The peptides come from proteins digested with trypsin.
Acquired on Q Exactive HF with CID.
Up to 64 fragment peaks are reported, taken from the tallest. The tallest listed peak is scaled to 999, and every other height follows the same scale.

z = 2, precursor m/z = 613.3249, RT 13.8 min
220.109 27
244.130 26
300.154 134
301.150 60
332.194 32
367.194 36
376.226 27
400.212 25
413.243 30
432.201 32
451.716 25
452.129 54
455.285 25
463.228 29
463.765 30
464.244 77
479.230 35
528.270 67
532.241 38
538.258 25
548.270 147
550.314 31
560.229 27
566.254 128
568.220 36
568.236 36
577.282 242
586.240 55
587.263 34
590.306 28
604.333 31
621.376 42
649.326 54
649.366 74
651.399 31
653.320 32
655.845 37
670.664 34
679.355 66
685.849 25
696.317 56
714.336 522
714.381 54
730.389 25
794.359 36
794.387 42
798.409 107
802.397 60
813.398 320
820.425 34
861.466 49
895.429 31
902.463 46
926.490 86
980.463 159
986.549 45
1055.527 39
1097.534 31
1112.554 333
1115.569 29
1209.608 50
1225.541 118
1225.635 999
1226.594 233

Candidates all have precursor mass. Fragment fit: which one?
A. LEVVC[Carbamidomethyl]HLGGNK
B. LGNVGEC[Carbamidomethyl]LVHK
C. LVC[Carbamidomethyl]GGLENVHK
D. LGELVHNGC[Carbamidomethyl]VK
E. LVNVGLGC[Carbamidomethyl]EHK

Which one? D, LGELVHNGC[Carbamidomethyl]VK. Matching the b and y ions to the spectrum gives 1 for A, 3 for B, 1 for C, 13 for D and 1 for E.

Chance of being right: 99%
Fragment annotation:
mz,ion
300.154,b3
413.243,b4
463.228,y4
528.270,y9^2
548.270,y10-NH3^2
577.282,y5
621.376,a6
649.366,b6
714.336,y6
813.398,y7
820.425,b8
926.490,y8
980.463,b9
1055.527,y9
1112.554,y10
1225.635,precursor